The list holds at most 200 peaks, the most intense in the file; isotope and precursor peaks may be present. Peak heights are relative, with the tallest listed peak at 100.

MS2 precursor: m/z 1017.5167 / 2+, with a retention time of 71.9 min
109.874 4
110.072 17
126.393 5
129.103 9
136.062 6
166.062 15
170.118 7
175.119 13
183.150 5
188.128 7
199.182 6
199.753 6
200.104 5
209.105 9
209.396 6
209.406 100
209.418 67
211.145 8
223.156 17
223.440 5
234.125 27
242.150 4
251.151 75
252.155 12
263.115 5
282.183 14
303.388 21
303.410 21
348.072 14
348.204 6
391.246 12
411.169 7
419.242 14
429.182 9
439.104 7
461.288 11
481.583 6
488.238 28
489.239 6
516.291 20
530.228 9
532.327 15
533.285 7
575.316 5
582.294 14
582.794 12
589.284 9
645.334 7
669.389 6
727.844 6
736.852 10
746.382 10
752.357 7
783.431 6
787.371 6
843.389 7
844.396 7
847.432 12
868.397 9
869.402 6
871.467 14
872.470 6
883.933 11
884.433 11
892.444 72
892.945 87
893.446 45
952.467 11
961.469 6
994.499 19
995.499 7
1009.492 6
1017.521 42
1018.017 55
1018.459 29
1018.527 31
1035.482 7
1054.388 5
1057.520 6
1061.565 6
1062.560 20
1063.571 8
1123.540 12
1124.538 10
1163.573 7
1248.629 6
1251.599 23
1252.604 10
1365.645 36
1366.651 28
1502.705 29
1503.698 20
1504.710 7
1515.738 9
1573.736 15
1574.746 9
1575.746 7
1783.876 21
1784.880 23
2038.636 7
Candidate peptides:
1. LHPLAHNQEFTTEGANVR [0.99]
Mods: none
Chemical formula: C88H136N28O28
Calculated mass: 2033.0079 Da
Precursor error: +5.4 ppm
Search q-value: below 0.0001
Taxon: Drosophila melanogaster
Residues the ladder does not order: L1-H2, G14-V17
Fragment ions: H immonium = 110.072, y_1 = 175.119, a_2 = 223.156, b_2 = 251.151, b_2 iso1 = 252.155, internal PLA = 282.183, b_3 = 348.204, internal HPLA = 419.242, b_4 = 461.288, y_5 = 516.291, b_5 = 532.327, internal PLAHN = 533.285, y_6 = 645.334, b_6 = 669.389, y_7 = 746.382, b_7 = 783.431, y_14²⁺ = 787.371, y_8 = 847.432, y_16-NH3²⁺ = 883.933, y_16-NH3²⁺ iso1 = 884.433, y_16²⁺ = 892.444, y_16²⁺ iso1 = 892.945, y_16²⁺ iso2 = 893.446, y_17-NH3²⁺ = 952.467, y_9 = 994.499, y_9 iso1 = 995.499, prec²⁺ = 1017.521, prec²⁺ iso1 = 1018.017, prec²⁺ iso2 = 1018.527, y_10 = 1123.540, y_10 iso1 = 1124.538, y_11 = 1251.599, y_11 iso1 = 1252.604, y_12 = 1365.645, y_12 iso1 = 1366.651, y_13 = 1502.705, y_13 iso1 = 1503.698, y_13 iso2 = 1504.710, y_14 = 1573.736, y_14 iso1 = 1574.746, y_14 iso2 = 1575.746, y_16 = 1783.876, y_16 iso1 = 1784.880

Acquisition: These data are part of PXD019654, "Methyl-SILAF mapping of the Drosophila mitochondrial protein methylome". Sample source (organism): Drosophila melanogaster. Digested with trypsin. Fragmentation method: HCD.